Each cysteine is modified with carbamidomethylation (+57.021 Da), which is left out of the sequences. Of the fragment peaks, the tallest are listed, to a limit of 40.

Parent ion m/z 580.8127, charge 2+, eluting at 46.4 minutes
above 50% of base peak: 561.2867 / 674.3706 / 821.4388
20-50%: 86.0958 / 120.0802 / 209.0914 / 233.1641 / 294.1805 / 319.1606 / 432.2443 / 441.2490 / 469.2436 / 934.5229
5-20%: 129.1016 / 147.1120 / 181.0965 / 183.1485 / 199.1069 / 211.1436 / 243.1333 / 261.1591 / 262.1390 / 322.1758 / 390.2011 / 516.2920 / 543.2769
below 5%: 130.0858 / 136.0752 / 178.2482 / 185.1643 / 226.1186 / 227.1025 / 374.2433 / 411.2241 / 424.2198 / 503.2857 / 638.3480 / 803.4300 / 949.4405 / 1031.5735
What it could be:
#1 EPLFLELGDK	confident, 99%
Modifications: none | Elemental formula: C54H85N11O17 | Monoisotopic mass: 1159.6125 Da | Intensity explained: 86% | Backbone bonds with an ion: 9 of 9 | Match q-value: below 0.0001
Ion assignments:
Imm-L/I: 86.0958
Imm-F: 120.0802
y1-18: 129.1016
y1-17: 130.0858
y1: 147.1120
internal PL-28: 183.1485
a2: 199.1069
b2-18: 209.0914
internal PL: 211.1436
b2: 227.1025
internal LF-28: 233.1641
internal LE: 243.1333
internal LF: 261.1591
y2: 262.1390
y3: 319.1606
b3-18: 322.1758
internal LFL: 374.2433
internal FLE: 390.2011
y7(2+): 411.2241
y4: 432.2443
b4-18: 469.2436
internal LFLE: 503.2857
y9(2+): 516.2920
y5-18: 543.2769
y5: 561.2867
y6: 674.3706
y7-18: 803.4300
y7: 821.4388
y8: 934.5229
y9: 1031.5735

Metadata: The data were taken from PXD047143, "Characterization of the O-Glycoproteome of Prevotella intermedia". Derived from Prevotella intermedia ATCC 25611 = DSM 20706. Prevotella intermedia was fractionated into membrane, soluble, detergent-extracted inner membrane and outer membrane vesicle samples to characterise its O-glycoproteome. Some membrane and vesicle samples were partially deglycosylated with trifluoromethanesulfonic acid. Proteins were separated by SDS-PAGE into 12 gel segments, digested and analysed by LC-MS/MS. Conditions of this sample: strain: ATCC 25611. Proteins were digested with trypsin. The mass spectrometer used for acquisition was Orbitrap Fusion Lumos.